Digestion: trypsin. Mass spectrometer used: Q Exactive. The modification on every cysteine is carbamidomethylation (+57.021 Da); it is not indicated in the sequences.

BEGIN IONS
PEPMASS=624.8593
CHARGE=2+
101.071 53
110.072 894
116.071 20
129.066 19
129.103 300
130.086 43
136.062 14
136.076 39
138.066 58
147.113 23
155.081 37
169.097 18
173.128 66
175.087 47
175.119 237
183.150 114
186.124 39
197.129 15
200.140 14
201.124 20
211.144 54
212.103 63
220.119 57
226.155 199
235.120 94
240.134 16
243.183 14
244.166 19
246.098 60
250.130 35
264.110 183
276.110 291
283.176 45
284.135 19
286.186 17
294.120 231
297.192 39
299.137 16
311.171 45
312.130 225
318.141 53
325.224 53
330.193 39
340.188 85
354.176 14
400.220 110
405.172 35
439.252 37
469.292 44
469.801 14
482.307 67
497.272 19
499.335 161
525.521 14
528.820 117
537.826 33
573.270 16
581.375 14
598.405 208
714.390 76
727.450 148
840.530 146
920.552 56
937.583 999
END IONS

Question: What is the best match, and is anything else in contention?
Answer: SSHPIEVPVKR - 0.99

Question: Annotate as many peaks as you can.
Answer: 110.072 (Imm-H), 175.119 (y1), 183.150 (internal PI-28), 197.129 (internal VP), 211.144 (internal PI), 235.120 (internal HP), 284.135 (a3), 286.186 (y2-17), 294.120 (b3-18), 312.130 (b3), 325.224 (internal PVK), 340.188 (internal PIE), 439.252 (internal PIEV), 469.292 (y8^2), 482.307 (y4-17), 499.335 (y4), 528.820 (y9-18^2), 537.826 (y9^2), 581.375 (y5-17), 598.405 (y5), 727.450 (y6), 840.530 (y7), 920.552 (y8-17), 937.583 (y8)

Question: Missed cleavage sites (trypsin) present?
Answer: 1 missed: after K10.

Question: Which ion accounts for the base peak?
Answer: m/z 937.583 is y8: the last 8 residues (PIEVPVKR), charge 1+.

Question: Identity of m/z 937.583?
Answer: For m/z 937.583, the assignment is y8: the last 8 residues (PIEVPVKR), charge 1+.

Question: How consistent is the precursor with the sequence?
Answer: Calc. m/z 624.8566, error +4.3 ppm.